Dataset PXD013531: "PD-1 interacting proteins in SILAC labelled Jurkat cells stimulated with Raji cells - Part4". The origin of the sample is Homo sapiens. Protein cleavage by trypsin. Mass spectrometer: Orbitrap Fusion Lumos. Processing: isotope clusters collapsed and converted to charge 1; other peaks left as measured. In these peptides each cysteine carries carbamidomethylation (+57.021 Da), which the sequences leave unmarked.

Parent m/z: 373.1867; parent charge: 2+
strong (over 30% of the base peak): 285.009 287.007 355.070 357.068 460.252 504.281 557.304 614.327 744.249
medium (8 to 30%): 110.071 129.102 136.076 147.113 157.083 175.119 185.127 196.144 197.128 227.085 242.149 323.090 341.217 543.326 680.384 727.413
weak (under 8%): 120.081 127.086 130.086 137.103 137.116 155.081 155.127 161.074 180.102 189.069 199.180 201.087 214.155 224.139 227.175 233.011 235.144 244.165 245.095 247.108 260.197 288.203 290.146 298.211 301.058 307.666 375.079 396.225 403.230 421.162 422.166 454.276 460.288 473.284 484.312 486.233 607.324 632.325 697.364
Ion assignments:
- a_2, 161.074
- y_1, 175.119
- b_2, 189.069
- y_2, 290.146
- y_6 2+, 307.666
- y_3, 403.230
- y_4, 460.252
- y_5, 557.304
- y_6, 614.327
Call: MGPGIDR, 99%
Elemental formula: C30H52N10O10S | Calculated mass: 744.3589 Da | Precursor mass error: -0.0 ppm | Share of listed intensity explained: 27% | Cleavages seen: 6 of 6 | Protein: Heterogeneous nuclear ribonucleoprotein M (HNRNPM, P52272) | Residues: 404-410 | Measured neutral mass: 744.359 Da | Stretches of unproven order: none